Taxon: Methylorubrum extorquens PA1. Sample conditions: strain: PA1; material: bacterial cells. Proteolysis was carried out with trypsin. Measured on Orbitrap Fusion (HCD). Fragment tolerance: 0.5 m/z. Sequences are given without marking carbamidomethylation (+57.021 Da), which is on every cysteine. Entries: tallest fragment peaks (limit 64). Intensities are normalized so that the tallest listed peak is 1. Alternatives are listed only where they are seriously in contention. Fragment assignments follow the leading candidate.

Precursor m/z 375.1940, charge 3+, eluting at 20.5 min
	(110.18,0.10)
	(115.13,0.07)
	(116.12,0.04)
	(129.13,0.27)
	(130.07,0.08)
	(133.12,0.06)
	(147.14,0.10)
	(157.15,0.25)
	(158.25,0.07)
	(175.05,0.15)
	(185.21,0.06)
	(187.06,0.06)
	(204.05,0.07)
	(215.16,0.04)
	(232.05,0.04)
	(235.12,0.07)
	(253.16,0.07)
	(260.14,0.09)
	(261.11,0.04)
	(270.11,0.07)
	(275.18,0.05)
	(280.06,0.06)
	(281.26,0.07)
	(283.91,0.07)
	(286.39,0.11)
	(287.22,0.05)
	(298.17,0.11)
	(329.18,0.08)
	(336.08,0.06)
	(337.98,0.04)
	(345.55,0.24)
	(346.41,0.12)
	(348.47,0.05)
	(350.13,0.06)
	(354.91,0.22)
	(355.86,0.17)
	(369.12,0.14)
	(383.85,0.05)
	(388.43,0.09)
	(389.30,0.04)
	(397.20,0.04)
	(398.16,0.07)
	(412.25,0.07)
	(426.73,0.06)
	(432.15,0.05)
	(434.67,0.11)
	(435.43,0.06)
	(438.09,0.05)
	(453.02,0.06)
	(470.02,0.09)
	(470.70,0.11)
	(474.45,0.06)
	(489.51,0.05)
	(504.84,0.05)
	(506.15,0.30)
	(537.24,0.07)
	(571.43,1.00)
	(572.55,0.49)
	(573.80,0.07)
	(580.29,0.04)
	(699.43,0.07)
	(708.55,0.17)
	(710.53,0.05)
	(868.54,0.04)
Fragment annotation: y5 571.43; y5 13C 572.55; y9++ 506.15; a2 or y1-H2O 157.15; y3 345.55; y6++ 354.91; y6 708.55; y1 175.05; y8++ 470.70; y5++ 286.39; y7++ 434.67; immonium H 110.18; b2 185.21; y4 474.45; y7 868.54
Proposed peptides:
- LAACHPEGLR	confident
Molecular formula: C47H78N16O14S
Calculated mass: 1122.5604 Da
Error: -0.2 ppm
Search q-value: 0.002
Neutral mass: 1122.560 Da